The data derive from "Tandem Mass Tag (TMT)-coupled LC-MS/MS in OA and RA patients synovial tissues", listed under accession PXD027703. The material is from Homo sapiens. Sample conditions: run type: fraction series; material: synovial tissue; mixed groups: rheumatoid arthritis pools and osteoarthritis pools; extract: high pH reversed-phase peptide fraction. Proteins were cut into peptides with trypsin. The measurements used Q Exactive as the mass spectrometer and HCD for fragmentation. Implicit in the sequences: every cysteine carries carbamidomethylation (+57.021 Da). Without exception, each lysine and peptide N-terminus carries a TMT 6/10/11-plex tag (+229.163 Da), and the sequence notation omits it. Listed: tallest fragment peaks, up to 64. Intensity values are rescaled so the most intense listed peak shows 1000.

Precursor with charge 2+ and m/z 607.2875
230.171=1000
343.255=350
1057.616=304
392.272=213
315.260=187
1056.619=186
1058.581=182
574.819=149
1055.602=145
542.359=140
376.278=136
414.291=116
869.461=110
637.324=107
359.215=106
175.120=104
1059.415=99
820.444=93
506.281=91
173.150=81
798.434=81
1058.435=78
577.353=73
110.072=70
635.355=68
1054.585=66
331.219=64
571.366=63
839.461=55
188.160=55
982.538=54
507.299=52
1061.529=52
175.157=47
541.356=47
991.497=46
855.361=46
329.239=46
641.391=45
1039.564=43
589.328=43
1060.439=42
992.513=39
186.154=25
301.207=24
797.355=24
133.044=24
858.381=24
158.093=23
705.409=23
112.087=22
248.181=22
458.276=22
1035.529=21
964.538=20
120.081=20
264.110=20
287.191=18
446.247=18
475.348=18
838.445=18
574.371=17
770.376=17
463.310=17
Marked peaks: y1 +R = 175.120; y6 = 855.361; b1 +E = 359.215; b2 +F = 506.281; b3 +M = 637.324; b4 +C = 797.355; y1-NH3 = 158.093; a1 = 331.219; immonium R-NH3 = 112.087; immonium F = 120.081; immonium C(cam) = 133.044; intact tag = 230.171
Assignment: EFMCQNR
Est. probability: 90%
Mods: only the fixed ones; Molecular formula: C47[13C]4H81N14[15N]O15S2; Explained intensity: 29%; Backbone bonds with an ion: 5 of 6; Protein's organism: Homo sapiens; Precursor neutral mass: 1212.560 Da; Stretches of unproven order: Q5-N6